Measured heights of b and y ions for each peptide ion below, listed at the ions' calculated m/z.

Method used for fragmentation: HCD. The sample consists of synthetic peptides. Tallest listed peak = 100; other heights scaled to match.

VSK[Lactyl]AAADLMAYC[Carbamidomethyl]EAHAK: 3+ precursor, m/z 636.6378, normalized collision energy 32
(147.113, 38) "y1"
(178.108, 2) "y3++"
(187.108, 36) "b2"
(218.150, 23) "y2"
(265.153, 1) "b5++"
(278.148, 2) "y5++"
(300.671, 3) "b6++"
(355.209, 49) "y3"
(387.224, 27) "b3"
(414.727, 1) "b8++"
(439.695, 2) "y7++"
(458.261, 23) "b4"
(515.766, 2) "b10++"
(529.298, 9) "b5"
(540.734, 1) "y9++"
(555.289, 25) "y5"
(600.335, 24) "b6"
(715.362, 100) "b7"
(725.826, 2) "y13++"
(904.919, 1) "y16++"
(959.487, 14) "b9"
(1030.524, 6) "b10"
(1193.544, 1) "y10"
(1308.571, 4) "y11"

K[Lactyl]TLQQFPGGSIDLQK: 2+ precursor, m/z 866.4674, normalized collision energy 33
(147.113, 19) "y1"
(275.171, 7) "y2"
(302.171, 34) "b2"
(388.255, 15) "y3"
(409.224, 4) "y8++"
(415.255, 22) "b3"
(457.751, 4) "y9++"
(458.250, 4) "b7++"
(503.282, 8) "y4"
(543.314, 9) "b4"
(671.372, 7) "b5"
(703.398, 6) "y6"
(760.420, 25) "y7"
(817.441, 6) "y8"
(818.441, 14) "b6"
(914.494, 50) "y9"
(915.493, 100) "b7"
(1061.563, 13) "y10"

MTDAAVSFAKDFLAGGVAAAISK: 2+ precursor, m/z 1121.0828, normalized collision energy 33
(147.113, 38) "y1"
(234.145, 81) "y2"
(347.229, 58) "y3"
(418.266, 42) "y4"
(489.303, 36) "y5"
(560.340, 55) "y6"
(569.266, 100) "b11++"
(716.430, 27) "y8"
(773.452, 54) "y9"
(844.489, 78) "y10"
(957.573, 28) "y11"
(1104.641, 23) "y12"
(1219.668, 61) "y13"

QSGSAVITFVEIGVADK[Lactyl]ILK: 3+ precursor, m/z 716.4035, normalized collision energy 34
(147.113, 24) "y1"
(260.197, 9) "y2"
(373.281, 10) "y3"
(530.257, 13) "b6"
(573.397, 22) "y4"
(643.341, 14) "b7"
(688.424, 19) "y5"
(744.389, 17) "b8"
(759.461, 44) "y6"
(858.529, 23) "y7"
(891.457, 15) "b9"
(915.551, 100) "y8"
(1028.635, 25) "y9"
(1119.568, 8) "b11"
(1157.678, 15) "y10"
(1256.746, 10) "y11"